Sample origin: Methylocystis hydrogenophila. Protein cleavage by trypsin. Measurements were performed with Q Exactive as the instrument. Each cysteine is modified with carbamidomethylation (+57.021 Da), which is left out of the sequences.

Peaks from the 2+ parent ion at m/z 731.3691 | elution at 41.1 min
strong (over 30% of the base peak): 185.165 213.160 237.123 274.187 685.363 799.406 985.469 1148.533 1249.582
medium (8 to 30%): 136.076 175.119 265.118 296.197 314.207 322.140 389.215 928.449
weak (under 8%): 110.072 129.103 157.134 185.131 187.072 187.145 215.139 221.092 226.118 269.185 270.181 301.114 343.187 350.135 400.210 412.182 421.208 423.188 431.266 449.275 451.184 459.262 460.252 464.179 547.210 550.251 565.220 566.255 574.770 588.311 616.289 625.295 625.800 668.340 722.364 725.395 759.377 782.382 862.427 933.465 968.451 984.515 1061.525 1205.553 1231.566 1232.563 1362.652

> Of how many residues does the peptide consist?
A total of 13 residues.

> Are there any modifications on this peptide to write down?
Negative.

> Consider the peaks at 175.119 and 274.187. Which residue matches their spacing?
The gap equals 99.068 and corresponds to valine (V), which has a residue mass of 99.068.

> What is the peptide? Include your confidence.
#1 VITYGENPQADVR | 99%

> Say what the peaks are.
y1 = 175.119 | y2 = 274.187 | y3 = 389.215 | y4 = 460.252 | y5 = 588.311 | y6 = 685.363 | y6(2+) = 343.187 | y7 = 799.406 | y7(2+) = 400.210 | y8 = 928.449 | y9 = 985.469 | y10 = 1148.533 | y10(2+) = 574.770 | y11 = 1249.582 | y11(2+) = 625.295 | b2 = 213.160 | b3 = 314.207 | y6-NH3 = 668.340 | y7-NH3 = 782.382 | y9-NH3 = 968.451 | y10-NH3(2+) = 566.255 | y11-H2O = 1231.566 | y11-NH3 = 1232.563 | y11-H2O(2+) = 616.289 | b3-H2O = 296.197 | b4-H2O = 459.262 | a2 = 185.165 | precursor-H2O(2+) = 722.364 | int GE = 187.072 | int IT-CO = 187.145 | int IT = 215.139 | int YG = 221.092 | int PQ = 226.118 | int TY-CO = 237.123 | int TY = 265.118 | int GEN = 301.114 | int TYG = 322.140 | int YGE = 350.135 | int PQAD = 412.182 | int TYGE = 451.184 | int YGEN = 464.179 | immonium Y = 136.076 | y11(2+) iso1 = 625.800

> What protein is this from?
UDP-N-acetylmuramate--L-alanine ligase (murC, A0A9W6GW27, Methylocystis echinoides), residues 235 to 247; number of other genes with the same peptide: 1.